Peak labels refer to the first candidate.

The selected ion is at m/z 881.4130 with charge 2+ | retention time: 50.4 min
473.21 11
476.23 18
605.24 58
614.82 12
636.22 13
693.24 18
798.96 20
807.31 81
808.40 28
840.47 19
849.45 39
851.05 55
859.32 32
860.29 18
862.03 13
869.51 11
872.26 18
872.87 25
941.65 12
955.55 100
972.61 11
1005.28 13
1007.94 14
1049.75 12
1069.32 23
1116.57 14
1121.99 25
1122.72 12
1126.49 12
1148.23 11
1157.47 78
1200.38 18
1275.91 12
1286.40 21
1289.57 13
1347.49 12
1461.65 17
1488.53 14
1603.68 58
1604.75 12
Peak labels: 476.23 is y(4), 605.24 is y(5) +E, 807.31 is y(7) +SD, 1069.32 is y(9) +FD, 1200.38 is y(10) +M, 1347.49 is y(11) +F, 1461.65 is y(12) +N, 693.24 is b(4), 840.47 is b(5) +F, 955.55 is b(6) +D, 1157.47 is b(8) +SD, 1286.40 is b(9) +E, 1488.53 is b(11) +AM, 872.26 is parent-H2O 2+, 808.40 is y(7) M+1
Peptide: [TMT6plex]-ANFMFDSDEAMVR (secure)
Monoisotopic mass: 1760.8065 Da
Mass error: +2.8 ppm
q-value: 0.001
Protein: Chaperone protein ClpB (clpB, P63285)
Position in protein: 619-631
Neutral mass: 1760.811 Da
Stretches of unproven order: S7-D8, A10-M11, V12-R13

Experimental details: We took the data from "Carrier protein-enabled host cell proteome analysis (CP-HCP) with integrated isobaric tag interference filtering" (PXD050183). The sample comes from Escherichia coli. Experimental condition: strain: DH5-alpha; material: cell lysate digest; medium: LB broth. Proteins were cut into peptides with trypsin. Acquired on Orbitrap Fusion with CID. Fragments were measured at unit resolution, so match them within 0.5 m/z.